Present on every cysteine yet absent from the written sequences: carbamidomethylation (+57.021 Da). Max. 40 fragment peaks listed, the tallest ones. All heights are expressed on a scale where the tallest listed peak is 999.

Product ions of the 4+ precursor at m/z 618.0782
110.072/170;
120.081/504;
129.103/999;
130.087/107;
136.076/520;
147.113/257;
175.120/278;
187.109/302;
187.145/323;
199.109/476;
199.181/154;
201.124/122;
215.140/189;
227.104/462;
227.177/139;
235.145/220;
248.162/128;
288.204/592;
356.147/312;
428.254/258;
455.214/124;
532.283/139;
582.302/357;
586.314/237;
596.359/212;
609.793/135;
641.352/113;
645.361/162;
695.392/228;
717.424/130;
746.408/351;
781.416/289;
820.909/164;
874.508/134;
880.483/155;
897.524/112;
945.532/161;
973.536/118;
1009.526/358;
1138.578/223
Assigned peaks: 175.120 y1 +R, 288.204 y2 +L, 532.283 y4 +ED, 645.361 y5 +I, 746.408 y6 +T, 874.508 y7 +K, 641.352 y10^2 +PYF, 582.302 b5, 695.392 b6 +I, 120.081 Imm-F, 136.076 Imm-Y
Possible peptides:
#1 QRPAEIKDYSPYFKTIEDLR [high, 90%]
PTMs: none | Molecular formula: C112H173N29O34 | Calculated monoisotopic mass: 2468.2700 Da | Intensity explained: 32% | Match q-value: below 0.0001 | Protein: Keratin, type I cytoskeletal 14 (KRT14, P02533) | Protein positions: 154-173 | Taxon: Homo sapiens | Precursor neutral mass: 2468.284 Da | Order taken from the database: Q1-E5, K7-S10, P11-F13, E17-D18

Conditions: In terms of species, the sample is from Homo sapiens. Peptides were produced with trypsin as the protease. Spectra from Q Exactive HF.